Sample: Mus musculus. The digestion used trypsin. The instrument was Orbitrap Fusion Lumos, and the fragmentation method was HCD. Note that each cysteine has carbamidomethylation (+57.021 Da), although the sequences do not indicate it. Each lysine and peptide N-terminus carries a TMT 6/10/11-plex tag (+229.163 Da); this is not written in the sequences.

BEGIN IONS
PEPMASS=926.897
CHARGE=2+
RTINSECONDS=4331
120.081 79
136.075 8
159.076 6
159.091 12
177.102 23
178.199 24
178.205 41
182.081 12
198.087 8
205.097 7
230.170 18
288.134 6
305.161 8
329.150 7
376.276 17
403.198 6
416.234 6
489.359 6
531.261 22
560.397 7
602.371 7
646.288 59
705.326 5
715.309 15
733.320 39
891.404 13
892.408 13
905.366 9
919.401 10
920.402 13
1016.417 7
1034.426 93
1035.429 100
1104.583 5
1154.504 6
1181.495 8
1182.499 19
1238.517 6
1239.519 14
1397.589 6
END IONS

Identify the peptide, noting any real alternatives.
GEDDSWDFGTGAGFY [0.99]

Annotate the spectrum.
120.081,imm. F
136.075,imm. Y
159.076,int GT
159.091,imm. W
177.102,int FG-CO
182.081,y1
205.097,int FG
230.170,intact tag
329.150,y2
416.234,b2
531.261,b3
646.288,b4
705.326,a5
715.309,b5-H2O
733.320,b5
891.404,a6
892.408,a6 isotope
919.401,b6
1016.417,b7-H2O
1034.426,b7
1035.429,b7 isotope
1181.495,b8
1238.517,b9

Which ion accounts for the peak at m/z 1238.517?
m/z 1238.517: b9, the first 9 residues (GEDDSWDFG), charge 1+.

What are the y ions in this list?
y1 and y2.

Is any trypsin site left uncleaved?
Missed cleavages: none.